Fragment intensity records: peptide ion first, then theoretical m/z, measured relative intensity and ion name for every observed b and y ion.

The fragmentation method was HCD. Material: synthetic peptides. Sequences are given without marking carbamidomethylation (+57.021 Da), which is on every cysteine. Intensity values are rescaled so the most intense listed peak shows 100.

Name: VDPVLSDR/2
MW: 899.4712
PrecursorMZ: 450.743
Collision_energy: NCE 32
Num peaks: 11
175.119 15 y1
215.103 13 b2
290.146 2 y2
312.155 5 b3
343.695 63 y6^2
377.178 19 y3
401.209 1 y7^2
490.262 100 y4
589.330 43 y5
686.383 62 y6
801.410 5 y7

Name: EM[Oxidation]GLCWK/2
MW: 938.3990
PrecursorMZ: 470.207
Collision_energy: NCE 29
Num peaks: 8
147.113 16 y1
277.085 3 b2
333.192 32 y2
405.685 5 y6^2
493.223 58 y3
606.307 9 y4
663.328 100 y5
810.364 3 y6

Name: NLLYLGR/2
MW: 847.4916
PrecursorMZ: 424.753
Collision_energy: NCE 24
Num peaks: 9
175.119 2 y1
228.134 27 b2
232.140 6 y2
311.190 1 y5^2
341.218 15 b3
345.224 12 y3
508.288 64 y4
621.372 100 y5
734.456 2 y6

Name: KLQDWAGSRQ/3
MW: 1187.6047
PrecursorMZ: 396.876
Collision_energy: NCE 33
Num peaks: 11
147.076 20 y1
195.608 2 y3^2
242.186 4 b2
303.178 4 y2
336.179 2 b5^2
370.245 6 b3
390.210 15 y3
447.231 100 y4
485.272 17 b4
518.268 35 y5
671.351 7 b5